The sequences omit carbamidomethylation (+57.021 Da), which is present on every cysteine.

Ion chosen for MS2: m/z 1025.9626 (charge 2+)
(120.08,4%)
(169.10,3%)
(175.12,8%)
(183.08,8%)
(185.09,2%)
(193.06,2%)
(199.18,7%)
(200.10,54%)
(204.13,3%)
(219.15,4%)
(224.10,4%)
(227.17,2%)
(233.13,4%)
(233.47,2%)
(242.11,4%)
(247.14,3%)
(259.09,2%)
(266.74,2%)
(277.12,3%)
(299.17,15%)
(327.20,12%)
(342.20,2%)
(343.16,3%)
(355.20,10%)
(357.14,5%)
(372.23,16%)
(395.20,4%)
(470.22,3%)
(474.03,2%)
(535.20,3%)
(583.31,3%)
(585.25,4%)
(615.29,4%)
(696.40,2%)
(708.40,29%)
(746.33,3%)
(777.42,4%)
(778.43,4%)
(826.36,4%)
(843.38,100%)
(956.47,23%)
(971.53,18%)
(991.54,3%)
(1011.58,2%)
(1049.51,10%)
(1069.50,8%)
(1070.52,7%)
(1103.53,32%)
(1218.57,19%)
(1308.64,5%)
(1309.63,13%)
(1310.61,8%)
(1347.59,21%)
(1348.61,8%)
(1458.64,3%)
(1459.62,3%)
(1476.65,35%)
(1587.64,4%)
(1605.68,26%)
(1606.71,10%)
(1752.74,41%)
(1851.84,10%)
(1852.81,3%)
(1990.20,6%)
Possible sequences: {"AQVFEEEDFLPMGYGYR": "99%"}
Mods: none
Formula: C94H131N21O29S
Intensity explained: 65%
Cleavages seen: 13 of 16
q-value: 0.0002
From protein: Protein MAK10 homolog (LOC113496916, A0A7E5VUU6)
Position in protein: 165-181
Neutral mass: 2049.911 Da
Ion assignments: y1 at 175.12 | y3 at 395.20 | y5 at 615.29 | y6 at 746.33 | y7 at 843.38 | y8 at 956.47 | y9 at 1103.53 | y10 at 1218.57 | y11 at 1347.59 | y12 at 1476.65 | y13 at 1605.68 | y14 at 1752.74 | y15 at 1851.84 | b2 at 200.10 | b3 at 299.17 | y7-NH3 at 826.36 | y8-NH3 2+ at 470.22 | y12-H2O at 1458.64 | y12-NH3 at 1459.62 | b2-NH3 at 183.08 | int. VF-CO at 219.15 | int. VF at 247.14 | int. EE at 259.09 | int. FE at 277.12 | F immonium at 120.08

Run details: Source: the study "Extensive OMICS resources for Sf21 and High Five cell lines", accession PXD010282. Species in the dataset: Spodoptera frugiperda and Trichoplusia ni. Conditions of this sample: strain: High Five; material: cells; extract: tryptic peptides, high pH reversed-phase prefractionated; method: MaxQuant Andromeda peak list, HCD FTMS. The digest was prepared with trypsin. Note that fragments of known charge are reported as if singly charged.